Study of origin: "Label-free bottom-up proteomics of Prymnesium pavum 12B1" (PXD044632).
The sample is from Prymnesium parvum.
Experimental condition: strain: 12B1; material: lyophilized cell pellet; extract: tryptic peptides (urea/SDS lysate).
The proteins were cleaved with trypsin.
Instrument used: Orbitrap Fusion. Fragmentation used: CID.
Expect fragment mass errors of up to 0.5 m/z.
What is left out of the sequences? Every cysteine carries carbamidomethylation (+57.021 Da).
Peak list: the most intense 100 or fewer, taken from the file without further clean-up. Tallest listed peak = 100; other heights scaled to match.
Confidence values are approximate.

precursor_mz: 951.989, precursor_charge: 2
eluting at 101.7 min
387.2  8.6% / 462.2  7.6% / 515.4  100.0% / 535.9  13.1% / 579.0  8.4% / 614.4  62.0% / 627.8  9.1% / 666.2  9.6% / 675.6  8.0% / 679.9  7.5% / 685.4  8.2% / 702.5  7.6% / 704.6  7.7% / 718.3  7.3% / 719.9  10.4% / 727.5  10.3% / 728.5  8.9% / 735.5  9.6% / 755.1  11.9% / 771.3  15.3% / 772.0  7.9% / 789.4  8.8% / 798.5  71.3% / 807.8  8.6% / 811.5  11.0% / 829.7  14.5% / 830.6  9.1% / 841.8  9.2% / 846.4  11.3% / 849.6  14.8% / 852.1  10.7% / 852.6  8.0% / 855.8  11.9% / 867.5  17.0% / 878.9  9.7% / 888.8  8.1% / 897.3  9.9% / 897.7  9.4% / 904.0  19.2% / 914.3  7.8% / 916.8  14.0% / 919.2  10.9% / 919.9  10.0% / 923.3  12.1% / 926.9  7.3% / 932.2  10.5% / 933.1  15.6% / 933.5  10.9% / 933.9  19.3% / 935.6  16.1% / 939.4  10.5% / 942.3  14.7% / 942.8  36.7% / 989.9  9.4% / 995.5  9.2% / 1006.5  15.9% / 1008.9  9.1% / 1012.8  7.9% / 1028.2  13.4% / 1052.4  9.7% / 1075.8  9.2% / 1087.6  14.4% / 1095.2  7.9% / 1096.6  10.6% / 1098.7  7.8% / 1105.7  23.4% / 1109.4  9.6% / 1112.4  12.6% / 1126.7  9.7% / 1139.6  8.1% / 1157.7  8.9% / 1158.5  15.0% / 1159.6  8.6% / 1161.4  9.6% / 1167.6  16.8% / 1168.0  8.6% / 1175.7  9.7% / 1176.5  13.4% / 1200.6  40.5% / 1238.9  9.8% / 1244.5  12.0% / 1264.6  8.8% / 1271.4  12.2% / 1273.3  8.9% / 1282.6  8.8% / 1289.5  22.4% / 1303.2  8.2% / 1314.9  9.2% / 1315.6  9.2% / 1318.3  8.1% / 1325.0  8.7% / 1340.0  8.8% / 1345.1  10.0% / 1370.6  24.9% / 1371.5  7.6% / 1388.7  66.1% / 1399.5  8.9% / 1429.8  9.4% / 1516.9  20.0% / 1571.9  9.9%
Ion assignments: 387.2: b4; 515.4: y5; 614.4: y6; 718.3: b7-H2O; 727.5: y7; 789.4: b8-H2O; 798.5: y8; 852.1: y17 2+; 897.7: y9; 942.8: p-H2O 2+; 1006.5: b10; 1087.6: b11-H2O; 1096.6: y11; 1105.7: b11; 1158.5: b12-H2O; 1167.6: y12; 1176.5: b12; 1282.6: y13; 1289.5: b13; 1388.7: b14; 1429.8: y14; 1516.9: y15
Best match: EAGESFDAQAVALVPTGLK
Est. probability: 0.99
Mods: none | Elemental formula: C84H135N21O29 | Calculated monoisotopic mass: 1901.9735 Da | Intensity explained: 40% | Protein: Sey1/RHD3-like three-helix bundle domain-containing protein (AB1Y20_020483, A0AB34JUQ3) | Measured neutral mass: 1901.963 Da | Order not fixed by the main ion series: E1-A2, G3-E4, Q9-A10, P15-K19